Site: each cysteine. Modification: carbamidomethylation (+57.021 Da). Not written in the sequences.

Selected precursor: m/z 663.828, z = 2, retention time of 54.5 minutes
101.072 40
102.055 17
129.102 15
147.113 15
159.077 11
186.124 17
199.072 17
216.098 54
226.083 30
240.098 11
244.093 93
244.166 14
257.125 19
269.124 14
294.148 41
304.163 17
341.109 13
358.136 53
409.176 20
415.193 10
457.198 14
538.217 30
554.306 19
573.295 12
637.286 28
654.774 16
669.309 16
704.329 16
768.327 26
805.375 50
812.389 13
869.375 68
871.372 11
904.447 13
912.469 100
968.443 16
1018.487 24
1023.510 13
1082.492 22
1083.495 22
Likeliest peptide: ASQQPEELEAPK (prob. 0.90)
Mods: none | Monoisotopic mass: 1325.6463 Da | Protein: Exosome complex component 10 (EXOSC10, A0A8V0ZSG2) | Location: 766-777 | Taxon: Gallus gallus | Neutral mass: 1325.641 Da
Peak assignments: 101.072 = immonium Q, 102.055 = immonium E, 129.102 = y1-H2O, 147.113 = y1, 159.077 = b2, 244.166 = y2, 269.124 = b3-H2O, 415.193 = b4, 912.469 = y8, 1083.495 = b10
Probable second peptide in the scan: NENVTMVEDM[+15.9949]K (2+, m/z 663.29): 244.093 = b2, 294.148 = y2, 358.136 = b3, 409.176 = y3, 538.217 = y4, 637.286 = y5, 768.327 = y6, 869.375 = y7, 968.443 = y8, 1082.492 = y9

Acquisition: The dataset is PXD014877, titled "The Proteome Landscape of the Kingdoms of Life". Proteolysis was carried out with trypsin. These are HCD spectra acquired on Q Exactive.